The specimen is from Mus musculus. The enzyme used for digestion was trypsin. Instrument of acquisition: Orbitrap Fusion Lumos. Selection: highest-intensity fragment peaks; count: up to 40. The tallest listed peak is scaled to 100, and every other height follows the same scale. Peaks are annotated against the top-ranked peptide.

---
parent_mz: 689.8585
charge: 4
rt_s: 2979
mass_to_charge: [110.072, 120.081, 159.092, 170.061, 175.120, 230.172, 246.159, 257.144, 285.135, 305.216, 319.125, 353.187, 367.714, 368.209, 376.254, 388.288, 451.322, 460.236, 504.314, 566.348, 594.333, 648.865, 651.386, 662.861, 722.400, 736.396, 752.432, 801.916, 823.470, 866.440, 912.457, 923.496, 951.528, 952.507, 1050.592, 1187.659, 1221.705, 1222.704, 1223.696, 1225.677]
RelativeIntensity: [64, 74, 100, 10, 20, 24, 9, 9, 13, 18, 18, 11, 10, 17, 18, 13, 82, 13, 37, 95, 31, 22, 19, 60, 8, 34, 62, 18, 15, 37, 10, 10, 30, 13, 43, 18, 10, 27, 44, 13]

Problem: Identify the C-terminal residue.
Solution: Lysine [K].

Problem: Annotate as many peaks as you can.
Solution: [(451.322, "y1"), (566.348, "y2"), (912.457, "y4"), (376.254, "b1"), (504.314, "b2"), (651.386, "b3"), (752.432, "b4"), (823.470, "b5"), (951.528, "b6"), (1050.592, "b7"), (1187.659, "b8"), (594.333, "b8^2+"), (662.861, "b9^2+"), (736.396, "b10^2+"), (801.916, "b11^2+"), (866.440, "b12^2+"), (367.714, "y3-18^2+"), (368.209, "y3-17^2+"), (285.135, "HF internal"), (110.072, "immonium H"), (120.081, "immonium F"), (159.092, "immonium W"), (305.216, "cleaved tag")]

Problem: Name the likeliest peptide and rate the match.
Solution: (+304.21)-AQFTAQVHHFMELC(+57.02)WDK(+304.21)
Match confidence: 99%
Other contenders: n/a

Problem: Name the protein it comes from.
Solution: Mitochondrial import inner membrane translocase subunit Tim8 B (Timm8b, P62077), residues 23 to 39.

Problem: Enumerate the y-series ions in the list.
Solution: y1, y2 and y4.

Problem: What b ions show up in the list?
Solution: b1, b2, b3, b4, b5, b6, b7, b8, b9, b10, b11 and b12.

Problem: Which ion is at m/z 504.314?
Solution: The ion observed at m/z 504.314 is b2. It represents the first 2 residues (AQ), charge 1+.